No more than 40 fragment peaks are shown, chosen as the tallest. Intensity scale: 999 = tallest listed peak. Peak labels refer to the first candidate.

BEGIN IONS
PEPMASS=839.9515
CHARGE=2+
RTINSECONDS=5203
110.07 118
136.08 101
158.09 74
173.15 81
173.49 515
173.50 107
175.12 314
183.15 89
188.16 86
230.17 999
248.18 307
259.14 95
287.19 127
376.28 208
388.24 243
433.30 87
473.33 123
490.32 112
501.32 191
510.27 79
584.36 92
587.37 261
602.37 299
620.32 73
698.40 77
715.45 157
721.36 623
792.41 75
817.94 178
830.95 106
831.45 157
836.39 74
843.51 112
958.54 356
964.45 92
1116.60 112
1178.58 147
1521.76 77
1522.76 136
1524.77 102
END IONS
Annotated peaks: 158.09 (y(1)-NH3), 175.12 (y(1)), 230.17 (tag ion), 259.14 (y(2)-NH3), 287.19 (b(1)), 388.24 (b(2)), 473.33 (a(3)), 501.32 (b(3)), 584.36 (b(4)-H2O), 602.37 (b(4)), 620.32 (y(6)), 715.45 (b(5)), 721.36 (y(7)), 830.95 (parent-H2O^2+), 831.45 (parent-NH3^2+), 836.39 (y(8)), 843.51 (b(6)), 958.54 (b(7)), 964.45 (y(9)), 1116.60 (b(9)), 1178.58 (y(11))
Leading candidate: [TMT6plex]-GTITIQDTGVGMTR - confident, 99%
Molecular formula: C67[13C]4H124N19[15N]O24S; Theoretical neutral mass: 1677.8923 Da; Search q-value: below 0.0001; Measured neutral mass: 1677.888 Da; Residues the ladder does not order: V10-T13

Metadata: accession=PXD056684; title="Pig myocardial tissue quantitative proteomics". The sample was prepared from Sus scrofa domesticus. The study asks how low cumulative doses of doxorubicin affect the myocardium of pigs with pre-existing left ventricular pressure overload from aortic banding. Sixteen pigs were split into control, doxorubicin, banding and banding plus doxorubicin groups, and the heart tissue was analysed by TMT10plex quantitative proteomics, with groups mixed within each multiplex run. Conditions of this sample: strain: Large White; material: myocardial tissue. Proteins were proteolysed with trypsin. Which instrument and fragmentation? Orbitrap Fusion and HCD.